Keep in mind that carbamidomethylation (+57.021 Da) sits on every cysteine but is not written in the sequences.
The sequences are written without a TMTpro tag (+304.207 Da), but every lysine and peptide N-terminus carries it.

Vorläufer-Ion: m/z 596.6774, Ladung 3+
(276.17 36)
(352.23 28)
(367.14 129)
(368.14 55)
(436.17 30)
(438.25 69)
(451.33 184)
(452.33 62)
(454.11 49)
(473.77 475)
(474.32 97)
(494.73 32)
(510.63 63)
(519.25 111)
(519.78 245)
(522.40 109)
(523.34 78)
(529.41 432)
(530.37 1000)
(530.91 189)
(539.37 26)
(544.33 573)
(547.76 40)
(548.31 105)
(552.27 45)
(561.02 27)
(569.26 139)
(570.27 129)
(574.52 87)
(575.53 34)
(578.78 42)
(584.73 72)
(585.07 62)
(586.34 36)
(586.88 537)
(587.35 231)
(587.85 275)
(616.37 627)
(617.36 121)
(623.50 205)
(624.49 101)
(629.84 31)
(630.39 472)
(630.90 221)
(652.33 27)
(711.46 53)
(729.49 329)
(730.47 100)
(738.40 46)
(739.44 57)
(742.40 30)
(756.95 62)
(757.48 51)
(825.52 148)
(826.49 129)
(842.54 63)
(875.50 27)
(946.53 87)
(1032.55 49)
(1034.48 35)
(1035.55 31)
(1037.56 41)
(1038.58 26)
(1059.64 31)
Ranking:
  AVVEGDALLSPGVTR 0.99
Mods: only the fixed ones
Formula: C72[13C]7H135N19[15N]2O25
Error: -0.5 ppm
Explained intensity: 51%
Bonds covered: 7 of 14
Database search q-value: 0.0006
Annotated peaks: y2 = 276.17; b7++ = 473.77; y5 = 529.41; b8++ = 530.37; b3 = 574.52; b3 M+1 = 575.53; b9++ = 586.88; y6 = 616.37; y6 M+1 = 617.36; b10++ = 630.39; y7 = 729.49; y7 M+1 = 730.47; b5-H2O = 742.40; b13++ = 756.95; y8-NH3 = 825.52; y8 = 842.54; b6 = 875.50; b7 = 946.53; b8 = 1059.64

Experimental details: In terms of species, the sample is from Streptomyces formicae. Proteolytic enzyme: trypsin. Spectra from Orbitrap Eclipse, fragmentation method CID. Fragments were measured at unit resolution, so match them within 0.5 m/z.